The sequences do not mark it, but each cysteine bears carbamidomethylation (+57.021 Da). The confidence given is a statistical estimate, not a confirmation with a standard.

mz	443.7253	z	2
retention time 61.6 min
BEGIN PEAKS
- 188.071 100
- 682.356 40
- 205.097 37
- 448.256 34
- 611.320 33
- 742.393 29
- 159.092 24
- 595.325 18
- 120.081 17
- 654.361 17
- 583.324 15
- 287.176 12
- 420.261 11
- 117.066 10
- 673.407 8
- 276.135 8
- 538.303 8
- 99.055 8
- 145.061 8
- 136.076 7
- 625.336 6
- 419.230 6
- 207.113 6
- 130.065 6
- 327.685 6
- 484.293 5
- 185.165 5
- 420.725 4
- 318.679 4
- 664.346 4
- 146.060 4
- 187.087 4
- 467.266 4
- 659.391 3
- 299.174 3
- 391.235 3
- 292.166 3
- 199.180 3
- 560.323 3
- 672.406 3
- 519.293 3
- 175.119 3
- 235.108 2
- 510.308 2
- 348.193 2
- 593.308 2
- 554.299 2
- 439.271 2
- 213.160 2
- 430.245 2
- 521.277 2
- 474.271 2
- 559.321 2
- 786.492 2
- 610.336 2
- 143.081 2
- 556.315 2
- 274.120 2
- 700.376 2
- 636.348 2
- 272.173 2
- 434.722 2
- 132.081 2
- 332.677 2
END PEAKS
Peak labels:
y6	682.356
b2	205.097
y4	448.256
y5	611.320
imm. F	120.081
b3	276.135
imm. Y	136.076
b2-H2O	187.087
y3	391.235
y4-H2O	430.245
p-H2O^2+	434.722
Call: GFAYGFPK, very likely, 95%
Chemical formula: C45H59N9O10
Precursor error: -2.8 ppm
Matched intensity: 32%
Cleavages seen: 4 of 7
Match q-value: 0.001
Neutral mass: 885.436 Da
Order not shown by the fragments: G1-F2, F6-K8

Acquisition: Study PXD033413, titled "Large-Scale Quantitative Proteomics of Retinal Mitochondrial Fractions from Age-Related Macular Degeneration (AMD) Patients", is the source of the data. This sample is of Homo sapiens origin. Experimental condition: material: retinal pigment epithelium, organelle-enriched fraction; clinical group: early AMD (Minnesota Grading System stage 2). Cleavage enzyme: trypsin. The peptides were measured on Orbitrap Fusion Lumos.